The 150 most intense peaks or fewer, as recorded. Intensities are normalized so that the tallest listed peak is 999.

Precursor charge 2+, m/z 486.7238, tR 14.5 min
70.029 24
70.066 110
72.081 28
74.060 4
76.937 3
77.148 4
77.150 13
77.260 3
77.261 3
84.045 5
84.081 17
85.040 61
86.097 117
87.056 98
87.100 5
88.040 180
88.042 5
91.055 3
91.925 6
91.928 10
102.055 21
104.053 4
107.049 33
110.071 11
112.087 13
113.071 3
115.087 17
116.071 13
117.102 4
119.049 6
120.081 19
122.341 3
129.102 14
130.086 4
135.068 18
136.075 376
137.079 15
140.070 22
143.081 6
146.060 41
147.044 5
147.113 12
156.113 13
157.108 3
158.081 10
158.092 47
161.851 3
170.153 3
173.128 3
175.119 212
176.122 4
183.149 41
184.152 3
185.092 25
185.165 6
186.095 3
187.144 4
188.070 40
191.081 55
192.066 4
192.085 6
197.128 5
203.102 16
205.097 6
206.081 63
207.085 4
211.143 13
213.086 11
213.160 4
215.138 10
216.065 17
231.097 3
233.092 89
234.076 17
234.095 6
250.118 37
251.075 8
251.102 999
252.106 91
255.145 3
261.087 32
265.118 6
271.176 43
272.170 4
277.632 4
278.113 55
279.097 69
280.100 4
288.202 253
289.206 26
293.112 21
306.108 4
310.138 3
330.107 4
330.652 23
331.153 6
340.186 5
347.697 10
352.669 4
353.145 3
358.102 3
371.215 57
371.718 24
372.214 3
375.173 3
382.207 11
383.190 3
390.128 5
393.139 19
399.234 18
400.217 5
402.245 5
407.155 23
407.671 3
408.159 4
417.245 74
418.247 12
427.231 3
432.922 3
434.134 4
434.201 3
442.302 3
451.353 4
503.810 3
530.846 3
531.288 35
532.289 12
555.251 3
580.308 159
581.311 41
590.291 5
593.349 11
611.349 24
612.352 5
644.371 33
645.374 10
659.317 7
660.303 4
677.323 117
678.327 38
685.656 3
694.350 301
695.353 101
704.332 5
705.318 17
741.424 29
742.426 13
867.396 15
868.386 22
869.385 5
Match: DYNYELR
Confidence in the match: confident
Other possibilities: n/a
Formula: C43H61N11O15; Theoretical neutral mass: 971.4349 Da; Error: -1.9 ppm; Explained intensity: 71%; Protein's organism: Coprothermobacter proteolyticus; Measured neutral mass: 971.433 Da; Order not fixed by the main ion series: D1-Y2
Fragment ions: a2 = 251.102 | imm Y = 136.075 | y5 = 694.350 | y2 = 288.202 | y1 = 175.119 | a1 = 88.040 | y4 = 580.308 | imm L/I = 86.097 | y5-NH3 = 677.323 | y5 isotope = 695.353 | imm N = 87.056 | a2 isotope = 252.106 | y3 = 417.245 | b2 = 279.097 | int YN = 278.113 | y1-NH3 = 158.092 | y2-NH3 = 271.176 | y4 isotope = 581.311 | y5-NH3 isotope = 678.327 | int YN-CO = 250.118 | b2-H2O = 261.087 | y2 isotope = 289.206 | int NYE = 407.155 | imm E = 102.055 | int YE = 293.112 | b3 = 393.139 | y3-H2O = 399.234 | imm Y isotope = 137.079 | imm R-NH3 = 112.087 | y3 isotope = 418.247 | int YE-CO = 265.118 | y3-NH3 = 400.217 | imm E-H2O = 84.045 | imm L/I isotope = 87.100 | b2 isotope = 280.100 | int NYE isotope = 408.159 | y1 isotope = 176.122 | y1-H2O = 157.108

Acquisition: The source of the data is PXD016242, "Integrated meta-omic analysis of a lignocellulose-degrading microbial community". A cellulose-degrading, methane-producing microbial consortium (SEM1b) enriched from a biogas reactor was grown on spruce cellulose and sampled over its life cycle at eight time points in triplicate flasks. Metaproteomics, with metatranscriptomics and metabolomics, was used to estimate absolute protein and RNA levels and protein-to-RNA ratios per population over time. Recorded for this sample: organism: SEM1b microbial consortium (Ruminiclostridium thermocellum, Coprothermobacter proteolyticus, Methanothermobacter thermautotrophicus and others); material: cells from culture; medium: spruce cellulose medium; time: 18 h. Proteolysis: trypsin. Acquisition: HCD on Q Exactive.